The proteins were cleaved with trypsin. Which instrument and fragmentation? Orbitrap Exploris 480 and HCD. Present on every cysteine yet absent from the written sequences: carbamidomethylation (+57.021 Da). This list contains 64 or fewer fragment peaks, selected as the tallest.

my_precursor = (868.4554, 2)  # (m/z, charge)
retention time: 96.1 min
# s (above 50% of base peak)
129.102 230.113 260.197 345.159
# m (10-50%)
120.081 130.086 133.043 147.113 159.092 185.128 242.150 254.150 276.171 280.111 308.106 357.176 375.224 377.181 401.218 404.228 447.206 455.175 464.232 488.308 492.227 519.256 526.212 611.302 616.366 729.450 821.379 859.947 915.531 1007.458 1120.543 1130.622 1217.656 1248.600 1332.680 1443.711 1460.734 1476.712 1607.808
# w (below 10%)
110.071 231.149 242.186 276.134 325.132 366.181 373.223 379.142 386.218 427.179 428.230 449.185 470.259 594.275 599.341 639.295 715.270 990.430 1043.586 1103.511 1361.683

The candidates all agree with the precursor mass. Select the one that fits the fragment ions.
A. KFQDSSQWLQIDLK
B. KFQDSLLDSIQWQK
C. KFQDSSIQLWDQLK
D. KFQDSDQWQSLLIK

KFQDSSQWLQIDLK, option A. The number of matched b and y ions is 22 for A, 9 for B, 12 for C and 11 for D.

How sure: 0.99
Ion assignments: 147.113 y1, 260.197 y2, 375.224 y3, 488.308 y4, 616.366 y5, 729.450 y6, 915.531 y7, 1043.586 y8, 1130.622 y9, 1217.656 y10, 1332.680 y11, 1460.734 y12, 1607.808 y13, 276.171 b2, 404.228 b3, 519.256 b4, 821.379 b7, 1007.458 b8, 1120.543 b9, 1248.600 b10, 1361.683 b11, 1476.712 b12, 129.102 y1-18, 130.086 y1-17, 242.186 y2-18, 599.341 y5-17, 1443.711 y12-17, 386.218 b3-18, 990.430 b8-17, 1103.511 b9-17, 859.947 p-17(2+), 242.150 int. LQ, 276.134 int. FQ, 357.176 int. QID, 428.230 int. QWL, 470.259 int. LQID, 120.081 imm. F, 159.092 imm. W